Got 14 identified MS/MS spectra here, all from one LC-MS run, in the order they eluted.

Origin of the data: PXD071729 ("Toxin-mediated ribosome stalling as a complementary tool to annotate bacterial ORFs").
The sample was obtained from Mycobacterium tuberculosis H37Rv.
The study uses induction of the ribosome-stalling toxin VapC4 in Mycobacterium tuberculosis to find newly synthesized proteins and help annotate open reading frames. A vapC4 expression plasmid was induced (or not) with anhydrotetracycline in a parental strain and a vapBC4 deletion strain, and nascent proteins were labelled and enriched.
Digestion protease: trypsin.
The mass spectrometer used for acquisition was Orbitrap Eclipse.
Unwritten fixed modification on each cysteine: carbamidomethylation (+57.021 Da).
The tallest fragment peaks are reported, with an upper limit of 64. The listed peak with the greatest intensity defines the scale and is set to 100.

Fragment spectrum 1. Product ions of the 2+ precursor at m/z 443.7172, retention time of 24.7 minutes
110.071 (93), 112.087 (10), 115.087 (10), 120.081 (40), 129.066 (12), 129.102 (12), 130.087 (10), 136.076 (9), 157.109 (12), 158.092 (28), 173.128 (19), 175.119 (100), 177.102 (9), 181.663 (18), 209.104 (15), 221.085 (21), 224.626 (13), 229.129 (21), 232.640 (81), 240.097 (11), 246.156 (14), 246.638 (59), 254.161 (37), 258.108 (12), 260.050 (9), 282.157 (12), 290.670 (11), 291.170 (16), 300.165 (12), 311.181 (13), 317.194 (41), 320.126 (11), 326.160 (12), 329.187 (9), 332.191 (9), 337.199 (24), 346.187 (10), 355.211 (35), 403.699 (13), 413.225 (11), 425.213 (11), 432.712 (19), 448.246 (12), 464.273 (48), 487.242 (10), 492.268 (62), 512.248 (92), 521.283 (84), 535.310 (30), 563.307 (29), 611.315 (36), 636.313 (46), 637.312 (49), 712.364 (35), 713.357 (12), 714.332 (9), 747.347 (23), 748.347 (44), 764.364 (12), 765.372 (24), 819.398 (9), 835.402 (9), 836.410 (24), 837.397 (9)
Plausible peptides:
- SSTVSSYR: 99%
Protein: Probable amino acid decarboxylase (adi, I6X4K0)
Identified fragments: imm R-NH3 at 112.09 | imm Y at 136.08 | y1-H2O at 157.11 | y1-NH3 at 158.09 | y1 at 175.12 | b3-H2O at 258.11 | y3 at 425.21 | y4 at 512.25 | y5 at 611.32 | y6 at 712.36
Probable second peptide in the scan: RPTHAQDGFAAR, charge 3, m/z 442.89; its peaks: y2 at 246.16 | b2 at 254.16 | y3 at 317.19 | b3 at 355.21 | b4 at 492.27 | y5 at 521.28 | b5 at 563.31 | y6 at 636.31 | y7 at 764.36 | y8 at 835.40

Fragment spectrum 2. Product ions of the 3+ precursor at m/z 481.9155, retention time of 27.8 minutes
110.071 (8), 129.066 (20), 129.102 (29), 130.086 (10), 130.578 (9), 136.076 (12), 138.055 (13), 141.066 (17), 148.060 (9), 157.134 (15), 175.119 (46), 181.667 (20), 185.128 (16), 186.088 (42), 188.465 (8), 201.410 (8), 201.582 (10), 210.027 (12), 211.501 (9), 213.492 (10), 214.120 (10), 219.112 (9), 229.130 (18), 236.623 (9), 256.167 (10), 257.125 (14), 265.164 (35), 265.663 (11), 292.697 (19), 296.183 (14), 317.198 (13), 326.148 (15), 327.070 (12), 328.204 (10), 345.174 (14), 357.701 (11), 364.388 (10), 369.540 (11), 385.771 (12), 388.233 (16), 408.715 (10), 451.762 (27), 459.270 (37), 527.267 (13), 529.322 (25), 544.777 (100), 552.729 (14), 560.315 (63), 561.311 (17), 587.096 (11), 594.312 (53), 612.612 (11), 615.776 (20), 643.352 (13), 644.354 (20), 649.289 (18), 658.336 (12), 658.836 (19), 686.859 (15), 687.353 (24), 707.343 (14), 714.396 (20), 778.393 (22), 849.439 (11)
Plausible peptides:
- AGGAVSANATDTPRR: 99%
Protein: Probable fatty acid synthase Fas (Fatty acid synthetase) (fas, P95029)
Identified fragments: b2 at 129.07 | y1 at 175.12 | b3 at 186.09 | a4 at 229.13 | b4 at 257.13 | y4++ at 265.16 | y7++ at 408.72 | y4 at 529.32 | y10++ at 544.78 | y11++ at 594.31 | y5 at 644.35 | y13++ at 658.34 | y13++ isotope at 658.84 | y14++ at 686.86
Probable second peptide in the scan: LAAM[Oxidation]TAAAAR, charge 2, m/z 481.76; its peaks: b2 at 185.13 | b3 at 256.17 | y4 at 388.23 | y5 at 459.27 | y6 at 560.32 | y8 at 778.39

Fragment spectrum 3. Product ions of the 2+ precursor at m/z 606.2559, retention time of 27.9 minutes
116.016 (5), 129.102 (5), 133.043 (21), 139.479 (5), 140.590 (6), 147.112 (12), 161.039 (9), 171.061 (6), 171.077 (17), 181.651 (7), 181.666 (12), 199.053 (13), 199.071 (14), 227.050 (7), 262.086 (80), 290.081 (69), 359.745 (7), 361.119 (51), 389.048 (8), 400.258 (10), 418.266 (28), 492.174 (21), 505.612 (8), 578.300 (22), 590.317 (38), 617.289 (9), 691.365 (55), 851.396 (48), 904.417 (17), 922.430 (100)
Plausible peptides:
- CEACTGDGTIK: 99%
Protein: UvrABC system protein A (uvrA, P9WQK7)
Identified fragments: y1-H2O at 129.10 | a1 at 133.04 | y1 at 147.11 | a2 at 262.09 | b2 at 290.08 | b3 at 361.12 | y4-H2O at 400.26 | y4 at 418.27 | y6 at 590.32 | y7 at 691.37 | y8 at 851.40 | y9-H2O at 904.42 | y9 at 922.43

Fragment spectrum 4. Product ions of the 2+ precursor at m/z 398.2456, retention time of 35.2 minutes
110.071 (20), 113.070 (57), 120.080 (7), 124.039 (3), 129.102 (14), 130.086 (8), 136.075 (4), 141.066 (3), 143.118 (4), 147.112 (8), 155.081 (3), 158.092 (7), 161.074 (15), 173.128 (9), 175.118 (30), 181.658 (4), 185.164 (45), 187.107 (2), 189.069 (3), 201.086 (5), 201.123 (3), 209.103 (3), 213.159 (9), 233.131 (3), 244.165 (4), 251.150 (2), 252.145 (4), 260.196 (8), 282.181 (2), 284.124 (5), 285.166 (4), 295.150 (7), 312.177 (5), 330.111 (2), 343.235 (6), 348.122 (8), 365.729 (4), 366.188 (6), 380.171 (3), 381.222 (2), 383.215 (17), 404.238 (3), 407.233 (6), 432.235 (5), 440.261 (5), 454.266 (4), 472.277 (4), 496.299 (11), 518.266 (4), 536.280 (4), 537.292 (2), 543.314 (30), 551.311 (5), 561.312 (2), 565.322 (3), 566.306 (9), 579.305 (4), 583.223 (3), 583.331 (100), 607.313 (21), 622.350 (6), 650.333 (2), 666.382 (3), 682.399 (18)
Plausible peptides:
- LVSLAHR: 99%
Protein: Uncharacterized glycosyl hydrolase Rv3401 (Rv3401, P9WN13)
Identified fragments: imm H at 110.07 | y1-NH3 at 158.09 | internal SL-CO at 173.13 | y1 at 175.12 | a2 at 185.16 | internal VS at 187.11 | internal SL at 201.12 | internal AH at 209.10 | b2 at 213.16 | b3-H2O at 282.18 | y2-NH3 at 295.15 | y2 at 312.18 | y3-NH3 at 366.19 | y3 at 383.22 | y4 at 496.30 | y5-H2O at 565.32 | y5-NH3 at 566.31 | y5 at 583.33 | y6 at 682.40

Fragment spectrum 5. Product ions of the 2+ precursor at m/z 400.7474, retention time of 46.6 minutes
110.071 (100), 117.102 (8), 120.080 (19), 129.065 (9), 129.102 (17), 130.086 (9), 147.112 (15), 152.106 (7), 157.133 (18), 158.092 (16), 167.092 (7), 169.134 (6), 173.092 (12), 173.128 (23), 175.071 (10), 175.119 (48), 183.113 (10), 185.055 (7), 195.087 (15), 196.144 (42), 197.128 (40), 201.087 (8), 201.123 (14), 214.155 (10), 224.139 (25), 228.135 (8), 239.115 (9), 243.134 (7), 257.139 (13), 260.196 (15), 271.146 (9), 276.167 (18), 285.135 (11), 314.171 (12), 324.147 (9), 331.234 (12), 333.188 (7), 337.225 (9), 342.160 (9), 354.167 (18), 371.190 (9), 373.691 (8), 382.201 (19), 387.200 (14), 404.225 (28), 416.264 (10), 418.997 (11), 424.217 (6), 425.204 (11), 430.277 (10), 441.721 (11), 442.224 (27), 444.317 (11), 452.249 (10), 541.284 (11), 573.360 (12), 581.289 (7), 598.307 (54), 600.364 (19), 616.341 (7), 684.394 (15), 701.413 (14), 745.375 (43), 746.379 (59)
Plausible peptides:
- VQELAIK: 90%
Protein: Biotin-dependent acetyl-/propionyl-coenzyme A carboxylase beta5 subunit (accD5, P9WQH7)
Identified fragments: y1-H2O at 129.10 | y1-NH3 at 130.09 | y1 at 147.11 | b2 at 228.14 | y2 at 260.20 | y3 at 331.23 | y4 at 444.32 | b4-H2O at 452.25 | y5 at 573.36 | y6-NH3 at 684.39 | y6 at 701.41
Probable second peptide in the scan: QLLDSGTHFGHQTR, charge 4, m/z 399.95; its peaks: y1 at 175.12 | y2 at 276.17 | y3 at 404.23 | y4 at 541.28 | y5 at 598.31 | y6 at 745.38

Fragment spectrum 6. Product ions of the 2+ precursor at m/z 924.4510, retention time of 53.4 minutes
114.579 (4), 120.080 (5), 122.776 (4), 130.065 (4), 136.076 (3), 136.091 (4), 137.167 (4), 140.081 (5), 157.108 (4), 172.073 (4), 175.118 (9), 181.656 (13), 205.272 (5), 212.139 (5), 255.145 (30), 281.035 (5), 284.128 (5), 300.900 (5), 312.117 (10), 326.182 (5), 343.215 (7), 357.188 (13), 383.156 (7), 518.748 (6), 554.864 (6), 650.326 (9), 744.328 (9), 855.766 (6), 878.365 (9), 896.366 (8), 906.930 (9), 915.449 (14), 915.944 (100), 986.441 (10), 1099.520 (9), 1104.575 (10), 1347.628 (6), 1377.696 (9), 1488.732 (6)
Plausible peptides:
- RAENGSEGANLVSYGAPR: 90%
Protein: 4-hydroxyphenylalkanoate adenylyltransferase (fadD29, P95141)
Identified fragments: imm Y at 136.08 | y1-H2O at 157.11 | internal NG at 172.07 | y1 at 175.12 | y2-NH3 at 255.15 | y3-NH3 at 326.18 | y3 at 343.22 | b3 at 357.19 | y6 at 650.33 | b7 at 744.33 | precursor-H2O++ at 915.45 | precursor-NH3++ at 915.94 | b10 at 986.44 | b11 at 1099.52 | y11 at 1104.58 | y14 at 1377.70

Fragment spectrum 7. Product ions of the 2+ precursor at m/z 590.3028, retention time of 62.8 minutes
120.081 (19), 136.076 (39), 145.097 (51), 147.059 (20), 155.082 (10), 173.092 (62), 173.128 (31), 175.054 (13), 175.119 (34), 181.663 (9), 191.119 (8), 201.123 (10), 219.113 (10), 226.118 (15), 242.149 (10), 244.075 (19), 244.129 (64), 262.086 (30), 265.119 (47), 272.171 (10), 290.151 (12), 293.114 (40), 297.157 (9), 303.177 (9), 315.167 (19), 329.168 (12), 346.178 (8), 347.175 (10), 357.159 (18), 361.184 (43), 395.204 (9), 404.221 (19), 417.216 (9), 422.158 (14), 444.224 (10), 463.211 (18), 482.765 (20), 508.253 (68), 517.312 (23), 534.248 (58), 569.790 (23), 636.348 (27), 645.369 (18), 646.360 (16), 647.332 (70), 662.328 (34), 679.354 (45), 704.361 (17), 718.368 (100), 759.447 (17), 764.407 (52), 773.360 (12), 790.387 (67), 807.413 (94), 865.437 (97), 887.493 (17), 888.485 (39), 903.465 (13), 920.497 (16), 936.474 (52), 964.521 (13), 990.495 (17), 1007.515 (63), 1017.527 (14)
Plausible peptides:
- TAAAFALACQR: 99%
Protein: Probable M18 family aminopeptidase 2 (apeB, P9WHT1)
Identified fragments: imm F at 120.08 | a2 at 145.10 | b2-H2O at 155.08 | b2 at 173.09 | y1 at 175.12 | internal AF-CO at 191.12 | internal AF at 219.11 | b3-H2O at 226.12 | b3 at 244.13 | internal AAF at 290.15 | b4-H2O at 297.16 | y2 at 303.18 | b4 at 315.17 | b5-H2O at 444.22 | y3 at 463.21 | y4 at 534.25 | b7 at 646.36 | y5 at 647.33 | y6 at 718.37 | y7 at 865.44 | y8 at 936.47 | y9-NH3 at 990.50 | y9 at 1007.52

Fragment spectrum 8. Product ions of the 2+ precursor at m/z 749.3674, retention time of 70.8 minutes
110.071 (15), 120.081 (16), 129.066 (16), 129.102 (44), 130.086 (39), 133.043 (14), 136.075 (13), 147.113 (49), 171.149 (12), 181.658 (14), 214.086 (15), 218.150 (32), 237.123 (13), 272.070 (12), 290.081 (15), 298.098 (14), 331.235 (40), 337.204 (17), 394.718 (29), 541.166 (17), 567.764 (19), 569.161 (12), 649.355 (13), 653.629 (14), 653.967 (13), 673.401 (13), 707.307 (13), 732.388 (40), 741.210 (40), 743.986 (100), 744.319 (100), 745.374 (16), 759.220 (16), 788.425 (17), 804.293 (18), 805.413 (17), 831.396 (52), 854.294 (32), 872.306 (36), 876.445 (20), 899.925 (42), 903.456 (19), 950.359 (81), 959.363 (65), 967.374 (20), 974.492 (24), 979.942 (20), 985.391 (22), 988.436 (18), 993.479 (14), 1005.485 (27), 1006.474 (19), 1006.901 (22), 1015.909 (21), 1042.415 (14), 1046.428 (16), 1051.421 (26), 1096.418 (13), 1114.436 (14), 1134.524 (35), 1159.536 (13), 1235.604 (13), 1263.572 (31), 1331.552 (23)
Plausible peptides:
- VVFM[Oxidation]EASDDTLVR: 90%
Protein: Nucleotide-binding protein Rv1421 (Rv1421, P9WFQ3)
Identified fragments: imm F at 120.08 | a2 at 171.15 | y10-H2O++ at 567.76 | y7 at 805.41 | y8 at 876.45 | y9 at 1005.49 | y10-H2O at 1134.52
Probable second peptide in the scan: ECCHGDLLECADDRADLAK, charge 3, m/z 749.99; its peaks: y1 at 147.11 | y2 at 218.15 | b2 at 290.08 | y3 at 331.24 | y6 at 673.40 | b6 at 759.22 | y7 at 788.43 | b7 at 872.31 | y8 at 903.46 | y9 at 974.49 | b8 at 985.39 | b9 at 1114.44

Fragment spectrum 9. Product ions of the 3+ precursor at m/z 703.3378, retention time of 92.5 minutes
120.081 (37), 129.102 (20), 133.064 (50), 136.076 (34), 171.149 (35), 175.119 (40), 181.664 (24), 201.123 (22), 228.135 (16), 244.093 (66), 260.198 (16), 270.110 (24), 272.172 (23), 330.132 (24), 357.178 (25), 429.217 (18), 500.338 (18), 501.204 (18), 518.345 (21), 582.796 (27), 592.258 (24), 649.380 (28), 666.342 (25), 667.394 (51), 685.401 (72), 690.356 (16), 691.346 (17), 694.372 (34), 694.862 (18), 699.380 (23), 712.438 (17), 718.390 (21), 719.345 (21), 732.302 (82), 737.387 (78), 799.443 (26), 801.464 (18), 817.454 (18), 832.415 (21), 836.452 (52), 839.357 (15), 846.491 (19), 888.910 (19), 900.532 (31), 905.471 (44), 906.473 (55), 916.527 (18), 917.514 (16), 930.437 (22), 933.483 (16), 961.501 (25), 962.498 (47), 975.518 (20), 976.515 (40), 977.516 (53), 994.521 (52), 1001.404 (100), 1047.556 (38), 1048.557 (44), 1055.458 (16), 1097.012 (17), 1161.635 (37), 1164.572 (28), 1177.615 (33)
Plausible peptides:
- MRADEEPGDLSAVAQDYLK: 90%
Protein: Manganese transport regulator (ideR_2, A0A045JFF4)
Identified fragments: y1-H2O at 129.10 | imm Y at 136.08 | y2 at 260.20 | internal PGD at 270.11 | b9++ at 501.20 | b11-H2O++ at 592.26 | y5 at 666.34 | b6 at 732.30 | y6 at 737.39 | y7 at 836.45 | y9-H2O at 976.52 | y9 at 994.52 | b9 at 1001.40

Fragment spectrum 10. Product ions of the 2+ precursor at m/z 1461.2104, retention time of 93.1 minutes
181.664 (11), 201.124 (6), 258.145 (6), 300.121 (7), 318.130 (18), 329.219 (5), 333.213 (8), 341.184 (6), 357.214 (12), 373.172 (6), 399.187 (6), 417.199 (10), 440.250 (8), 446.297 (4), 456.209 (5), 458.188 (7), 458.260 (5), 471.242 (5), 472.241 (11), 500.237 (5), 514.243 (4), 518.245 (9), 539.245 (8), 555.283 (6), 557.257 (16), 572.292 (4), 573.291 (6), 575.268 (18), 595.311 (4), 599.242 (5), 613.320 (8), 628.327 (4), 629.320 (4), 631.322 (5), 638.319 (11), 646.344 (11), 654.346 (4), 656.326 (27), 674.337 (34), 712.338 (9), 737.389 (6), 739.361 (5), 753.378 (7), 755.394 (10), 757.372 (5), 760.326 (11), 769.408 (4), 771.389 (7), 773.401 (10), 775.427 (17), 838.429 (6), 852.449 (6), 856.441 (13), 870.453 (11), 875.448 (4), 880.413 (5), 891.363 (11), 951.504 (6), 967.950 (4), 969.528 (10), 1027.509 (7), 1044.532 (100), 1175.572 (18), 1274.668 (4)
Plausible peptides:
- TTDVTGVVTLPEGTEM[Oxidation]VMPGDNTNISVK: 90%
Protein: Elongation factor Tu (tuf, P9WNN1)
Identified fragments: internal VT at 201.12 | internal VTG at 258.15 | b3-H2O at 300.12 | b3 at 318.13 | y3 at 333.21 | internal VTGV at 357.21 | internal DVTG at 373.17 | b4-H2O at 399.19 | b4 at 417.20 | y4 at 446.30 | b5-H2O at 500.24 | b5 at 518.25 | b6-H2O at 557.26 | b6 at 575.27 | internal PGDNTN at 599.24 | a7 at 646.34 | b7-H2O at 656.33 | b7 at 674.34 | b8-H2O at 755.39 | b8 at 773.40 | y7 at 775.43 | b9-H2O at 856.44 | y18++ at 967.95 | b10-H2O at 969.53 | y10-NH3 at 1027.51 | y10 at 1044.53 | y11 at 1175.57

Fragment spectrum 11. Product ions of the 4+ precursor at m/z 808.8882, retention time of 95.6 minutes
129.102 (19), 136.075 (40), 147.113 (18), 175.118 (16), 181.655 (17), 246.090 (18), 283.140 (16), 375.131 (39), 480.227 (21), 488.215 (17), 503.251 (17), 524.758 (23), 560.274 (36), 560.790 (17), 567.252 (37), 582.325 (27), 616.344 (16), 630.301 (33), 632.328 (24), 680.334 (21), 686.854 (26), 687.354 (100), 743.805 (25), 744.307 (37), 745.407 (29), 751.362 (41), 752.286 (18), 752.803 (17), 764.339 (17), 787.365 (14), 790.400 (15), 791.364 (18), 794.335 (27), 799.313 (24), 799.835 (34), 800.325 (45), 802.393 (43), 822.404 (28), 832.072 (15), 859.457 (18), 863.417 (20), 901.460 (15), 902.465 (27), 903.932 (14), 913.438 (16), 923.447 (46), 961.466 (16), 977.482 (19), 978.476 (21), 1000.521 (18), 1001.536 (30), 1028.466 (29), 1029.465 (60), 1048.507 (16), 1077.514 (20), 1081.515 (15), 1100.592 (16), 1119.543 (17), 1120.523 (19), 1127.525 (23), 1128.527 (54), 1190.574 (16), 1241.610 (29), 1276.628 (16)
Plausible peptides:
- VNEALHNAQAAASAYNDAAGEQLTAALSAM[Oxidation]SR: 90%
Protein: ESX-1 secretion-associated protein EspL (espL, P9WJB9)
Identified fragments: imm Y at 136.08 | y1 at 175.12 | y4 at 480.23 | y5-CH4SO at 503.25 | b10++ at 524.76 | b11++ at 560.27 | y5 at 567.25 | b13-H2O++ at 630.30 | y6 at 680.33 | y7 at 751.36 | y8 at 822.40 | y9-CH4SO at 859.46 | y9 at 923.45 | b9 at 977.48 | b10 at 1048.51 | y11-CH4SO at 1100.59 | b11 at 1119.54 | y23++ at 1128.53 | b12 at 1190.57 | y12-NH3 at 1276.63
Probable second peptide in the scan: MNELVDTTEMYLR, charge 2, m/z 807.88; its peaks: b2 at 246.09 | b3 at 375.13 | b4 at 488.22 | y7 at 913.44 | y8 at 1028.47 | y9 at 1127.53

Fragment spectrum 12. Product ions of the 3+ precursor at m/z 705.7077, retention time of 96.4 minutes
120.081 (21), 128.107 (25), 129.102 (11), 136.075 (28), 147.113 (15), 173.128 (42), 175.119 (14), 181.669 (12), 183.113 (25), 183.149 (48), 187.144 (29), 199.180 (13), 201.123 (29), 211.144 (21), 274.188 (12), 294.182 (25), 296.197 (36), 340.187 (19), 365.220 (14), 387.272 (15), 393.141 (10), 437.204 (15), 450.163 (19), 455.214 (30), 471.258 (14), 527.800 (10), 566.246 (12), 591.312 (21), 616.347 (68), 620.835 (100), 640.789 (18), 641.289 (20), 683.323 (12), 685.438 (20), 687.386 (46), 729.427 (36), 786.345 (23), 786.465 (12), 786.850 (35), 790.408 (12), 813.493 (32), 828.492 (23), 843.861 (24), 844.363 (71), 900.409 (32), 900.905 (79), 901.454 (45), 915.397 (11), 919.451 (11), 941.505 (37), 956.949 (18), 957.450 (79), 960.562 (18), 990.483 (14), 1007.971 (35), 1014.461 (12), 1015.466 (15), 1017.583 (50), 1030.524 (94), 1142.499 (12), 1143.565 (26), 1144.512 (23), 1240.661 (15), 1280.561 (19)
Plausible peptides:
- TRLEQLAELAAEAQGSAASAK: 90%
Protein: Type II NADH:quinone oxidoreductase Ndh (ndh, P95160)
Identified fragments: y1-H2O at 129.10 | y1 at 147.11 | y2-NH3 at 201.12 | b8++ at 471.26 | b9++ at 527.80 | y7 at 591.31 | y9 at 790.41 | y10 at 919.45 | b8 at 941.51 | y11 at 990.48
Probable second peptide in the scan: GLPIEDVAPAGMLK, charge 2, m/z 705.89; its peaks: y6 at 616.35 | y7 at 687.39 | y10 at 1030.52 | y12 at 1240.66

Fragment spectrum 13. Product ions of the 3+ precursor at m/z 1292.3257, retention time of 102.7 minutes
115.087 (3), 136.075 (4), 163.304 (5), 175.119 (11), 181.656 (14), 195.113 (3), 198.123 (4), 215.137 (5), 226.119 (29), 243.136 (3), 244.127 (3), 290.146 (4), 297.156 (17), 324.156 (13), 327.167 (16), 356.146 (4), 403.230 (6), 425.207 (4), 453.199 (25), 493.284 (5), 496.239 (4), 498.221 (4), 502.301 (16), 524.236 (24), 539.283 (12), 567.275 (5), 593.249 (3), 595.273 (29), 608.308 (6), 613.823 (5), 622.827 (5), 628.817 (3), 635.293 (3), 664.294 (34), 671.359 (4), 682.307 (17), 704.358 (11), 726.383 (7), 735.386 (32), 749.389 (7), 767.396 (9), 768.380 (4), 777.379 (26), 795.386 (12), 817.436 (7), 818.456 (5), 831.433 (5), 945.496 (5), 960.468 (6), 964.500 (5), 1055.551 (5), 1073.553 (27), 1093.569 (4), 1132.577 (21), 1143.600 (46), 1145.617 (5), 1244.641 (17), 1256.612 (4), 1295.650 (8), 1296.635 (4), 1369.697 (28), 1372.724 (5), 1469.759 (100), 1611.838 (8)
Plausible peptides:
- IEPQAPVDKDLYELPPEEAASIPQTPTQLSDVIDR: 90%
Protein: Glutamine synthetase (glnA1, P9WN39)
Identified fragments: imm Y at 136.08 | y1 at 175.12 | internal PP at 195.11 | internal PQ-CO at 198.12 | a2 at 215.14 | internal PQ at 226.12 | b2 at 243.14 | internal DK at 244.13 | y2 at 290.15 | internal PQA at 297.16 | internal PPE at 324.16 | internal PQT at 327.17 | internal PEE at 356.15 | y3 at 403.23 | internal PPEE at 453.20 | internal PEEAA at 498.22 | y4 at 502.30 | internal PPEEA at 524.24 | b5 at 539.28 | internal PPEEAA at 595.27 | internal PQAPVD at 608.31 | y11-H2O++ at 613.82 | y11++ at 622.83 | y6 at 704.36 | y13-H2O++ at 726.38 | y13++ at 735.39 | y7 at 817.44 | y8 at 945.50 | b10 at 1093.57 | y21++ at 1132.58 | y10 at 1143.60 | y11 at 1244.64 | b12 at 1369.70 | y12 at 1372.72 | y13 at 1469.76 | b14 at 1611.84

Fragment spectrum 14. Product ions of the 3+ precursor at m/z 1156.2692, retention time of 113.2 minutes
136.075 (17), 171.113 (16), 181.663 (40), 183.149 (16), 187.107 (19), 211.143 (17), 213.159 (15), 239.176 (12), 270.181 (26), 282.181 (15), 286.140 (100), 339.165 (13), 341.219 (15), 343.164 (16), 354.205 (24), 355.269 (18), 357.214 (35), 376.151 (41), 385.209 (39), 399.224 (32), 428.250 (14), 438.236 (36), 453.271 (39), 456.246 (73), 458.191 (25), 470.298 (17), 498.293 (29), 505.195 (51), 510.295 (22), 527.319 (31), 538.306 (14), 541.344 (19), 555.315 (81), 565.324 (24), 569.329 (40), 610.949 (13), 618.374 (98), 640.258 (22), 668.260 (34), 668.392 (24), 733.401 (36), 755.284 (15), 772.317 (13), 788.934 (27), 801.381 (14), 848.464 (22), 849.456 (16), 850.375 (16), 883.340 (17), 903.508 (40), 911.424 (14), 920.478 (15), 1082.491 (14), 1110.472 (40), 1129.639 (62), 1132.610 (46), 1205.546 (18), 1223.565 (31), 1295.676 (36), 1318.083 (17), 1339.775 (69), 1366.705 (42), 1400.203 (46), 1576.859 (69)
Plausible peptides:
- VADVLGIPYDEYSQGGLLPIAYTQGIDFRPAK: 90%
Protein: Possible oxidoreductase (Rv3368c, O50397)
Identified fragments: imm Y at 136.08 | b2 at 171.11 | internal VLG at 270.18 | internal PIA at 282.18 | b3 at 286.14 | internal GGLL at 341.22 | a4 at 357.21 | internal PYD at 376.15 | b4 at 385.21 | internal ADVL at 399.22 | a5 at 470.30 | b5 at 498.29 | internal PYDE at 505.20 | a6 at 527.32 | b6 at 555.32 | y5 at 618.37 | internal PYDEY at 668.26 | b7 at 668.39 | y6 at 733.40 | y14++ at 788.93 | y8 at 903.51 | y10 at 1132.61 | y11 at 1295.68 | y12 at 1366.71 | y25++ at 1400.20 | y14 at 1576.86